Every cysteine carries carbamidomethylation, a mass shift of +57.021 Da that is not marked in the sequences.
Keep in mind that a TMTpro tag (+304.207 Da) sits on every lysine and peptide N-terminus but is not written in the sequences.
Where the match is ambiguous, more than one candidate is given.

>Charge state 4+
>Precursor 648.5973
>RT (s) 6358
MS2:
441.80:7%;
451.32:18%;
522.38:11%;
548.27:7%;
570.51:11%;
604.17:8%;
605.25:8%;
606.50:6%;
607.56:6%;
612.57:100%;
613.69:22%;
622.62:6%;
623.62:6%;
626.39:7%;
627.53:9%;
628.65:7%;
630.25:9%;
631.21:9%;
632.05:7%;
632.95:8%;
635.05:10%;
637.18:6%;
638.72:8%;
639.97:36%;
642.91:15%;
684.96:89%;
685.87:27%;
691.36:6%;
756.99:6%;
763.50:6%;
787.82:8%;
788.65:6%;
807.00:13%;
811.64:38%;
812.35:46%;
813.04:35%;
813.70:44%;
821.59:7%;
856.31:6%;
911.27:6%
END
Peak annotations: 451.32 is y1; 522.38 is y2; 684.96 is y9 2+; 612.57 is b7 2+; 570.51 is b11 3+
Leading candidate: RYEEILDAREEEMTAK
Est. probability: 0.90
Formula: C99[13C]14H185N25[15N]4O37S | Theoretical neutral mass: 2590.3558 Da | Error: +1.7 ppm | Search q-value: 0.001 | Protein match: Golgin subfamily A member 4 (GOLGA4, Q13439) | Protein's organism: Homo sapiens | Precursor neutral mass: 2590.360 Da | Order not shown by the fragments: R1-D7, A8-E11, E12-T14

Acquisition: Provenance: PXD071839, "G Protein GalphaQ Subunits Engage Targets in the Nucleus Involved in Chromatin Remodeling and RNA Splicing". Sample from Homo sapiens. The proteins were cleaved with trypsin. Acquisition details: instrument Orbitrap Fusion, fragmentation CID. Fragments were measured at unit resolution, so match them within 0.5 m/z.